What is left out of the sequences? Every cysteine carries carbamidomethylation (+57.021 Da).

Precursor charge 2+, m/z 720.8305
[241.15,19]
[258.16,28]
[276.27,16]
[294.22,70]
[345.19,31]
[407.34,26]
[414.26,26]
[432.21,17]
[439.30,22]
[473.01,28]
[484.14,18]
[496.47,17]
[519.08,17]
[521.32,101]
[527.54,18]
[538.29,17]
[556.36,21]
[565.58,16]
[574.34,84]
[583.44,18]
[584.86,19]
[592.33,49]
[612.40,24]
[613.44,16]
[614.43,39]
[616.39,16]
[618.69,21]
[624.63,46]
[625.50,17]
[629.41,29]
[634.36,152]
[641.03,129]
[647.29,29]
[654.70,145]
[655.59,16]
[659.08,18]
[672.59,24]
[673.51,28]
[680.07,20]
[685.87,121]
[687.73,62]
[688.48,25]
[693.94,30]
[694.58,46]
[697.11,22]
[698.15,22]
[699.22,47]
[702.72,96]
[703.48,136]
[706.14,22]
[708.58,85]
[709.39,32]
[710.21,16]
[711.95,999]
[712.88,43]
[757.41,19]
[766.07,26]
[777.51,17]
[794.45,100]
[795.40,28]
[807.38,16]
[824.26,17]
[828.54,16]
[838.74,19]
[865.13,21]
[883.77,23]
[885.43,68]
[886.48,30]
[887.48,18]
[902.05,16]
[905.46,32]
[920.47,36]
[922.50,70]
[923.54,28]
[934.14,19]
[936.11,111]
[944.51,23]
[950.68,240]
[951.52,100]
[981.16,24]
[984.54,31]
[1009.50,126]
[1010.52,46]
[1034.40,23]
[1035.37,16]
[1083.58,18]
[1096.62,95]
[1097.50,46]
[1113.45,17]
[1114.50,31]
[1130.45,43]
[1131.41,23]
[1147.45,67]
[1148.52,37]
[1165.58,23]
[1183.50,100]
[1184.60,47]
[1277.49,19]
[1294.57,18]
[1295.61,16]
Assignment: CPSSSQCLNIFK
Chance of being right: 0.99
Calculated monoisotopic mass: 1439.6537 Da; Error: -5.0 ppm; Explained intensity: 51%; Stretches of unproven order: none
Fragment annotation: 258.16 is b2, 294.22 is y2, 345.19 is b3, 407.34 is y3, 414.26 is b4-H2O, 521.32 is y4, 592.33 is y10++, 634.36 is y5, 641.03 is y11++, 647.29 is b6, 711.95 is prec-H2O++, 794.45 is y6, 795.40 is y6 13C, 905.46 is y7-NH3, 920.47 is b8, 922.50 is y7, 923.54 is y7 13C, 1009.50 is y8, 1010.52 is y8 13C, 1034.40 is b9, 1035.37 is b9 13C, 1096.62 is y9, 1097.50 is y9 13C, 1130.45 is b10-NH3, 1131.41 is b10-NH3 13C, 1147.45 is b10, 1148.52 is b10 13C, 1165.58 is y10-H2O, 1183.50 is y10, 1184.60 is y10 13C, 1294.57 is b11, 1295.61 is b11 13C

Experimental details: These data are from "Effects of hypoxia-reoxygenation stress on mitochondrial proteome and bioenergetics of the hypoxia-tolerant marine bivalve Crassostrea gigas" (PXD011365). The sample originates from Magallana gigas. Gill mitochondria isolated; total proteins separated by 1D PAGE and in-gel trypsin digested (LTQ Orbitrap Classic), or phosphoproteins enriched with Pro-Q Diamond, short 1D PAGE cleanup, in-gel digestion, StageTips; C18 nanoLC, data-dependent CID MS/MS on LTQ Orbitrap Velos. Sample details: material: gill mitochondria; extract: phosphoprotein-enriched mitochondrial proteins. Peptides were produced with trypsin as the protease. Fragment masses are of low resolution, good to about 0.5 m/z.